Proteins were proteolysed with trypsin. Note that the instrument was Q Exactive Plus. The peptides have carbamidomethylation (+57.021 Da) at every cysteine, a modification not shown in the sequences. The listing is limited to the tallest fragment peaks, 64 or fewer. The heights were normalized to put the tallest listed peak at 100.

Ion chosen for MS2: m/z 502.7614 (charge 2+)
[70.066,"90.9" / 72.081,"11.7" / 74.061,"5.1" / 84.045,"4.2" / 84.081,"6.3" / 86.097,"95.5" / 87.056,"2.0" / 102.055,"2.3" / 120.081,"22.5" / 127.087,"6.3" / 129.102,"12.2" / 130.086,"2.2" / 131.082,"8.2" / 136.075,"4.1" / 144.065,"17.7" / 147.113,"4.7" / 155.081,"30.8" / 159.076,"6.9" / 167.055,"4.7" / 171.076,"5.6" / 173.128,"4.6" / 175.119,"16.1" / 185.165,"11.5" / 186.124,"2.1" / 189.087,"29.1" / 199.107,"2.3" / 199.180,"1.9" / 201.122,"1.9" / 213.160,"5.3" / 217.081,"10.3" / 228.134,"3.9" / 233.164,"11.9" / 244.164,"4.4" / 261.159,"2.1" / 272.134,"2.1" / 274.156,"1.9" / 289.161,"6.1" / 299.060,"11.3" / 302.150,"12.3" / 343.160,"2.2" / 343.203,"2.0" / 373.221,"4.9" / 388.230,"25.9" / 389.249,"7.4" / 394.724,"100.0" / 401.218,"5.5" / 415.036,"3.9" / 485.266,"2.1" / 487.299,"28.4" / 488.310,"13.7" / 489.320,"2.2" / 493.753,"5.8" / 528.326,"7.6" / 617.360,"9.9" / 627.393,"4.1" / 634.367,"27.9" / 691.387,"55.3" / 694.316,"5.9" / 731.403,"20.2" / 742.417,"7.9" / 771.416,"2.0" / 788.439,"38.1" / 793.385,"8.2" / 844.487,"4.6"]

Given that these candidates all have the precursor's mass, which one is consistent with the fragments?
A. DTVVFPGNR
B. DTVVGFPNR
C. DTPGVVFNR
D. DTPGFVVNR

Choose D, DTPGFVVNR. The b and y ions that match come to 5 for A, 5 for B, 7 for C and 9 for D.

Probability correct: 99%
Assigned peaks: 175.119 is y1; 289.161 is y2; 388.230 is y3; 487.299 is y4; 634.367 is y5; 691.387 is y6; 788.439 is y7; 394.724 is y7^2+; 217.081 is b2; 272.134 is y2-NH3; 771.416 is y7-NH3; 189.087 is a2; 493.753 is precursor-H2O^2+; 127.087 is PG-CO internal; 155.081 is PG internal; 199.107 is TP internal; 302.150 is PGF internal; 401.218 is PGFV internal; 70.066 is imm P; 72.081 is imm V; 74.061 is imm T; 87.056 is imm N; 120.081 is imm F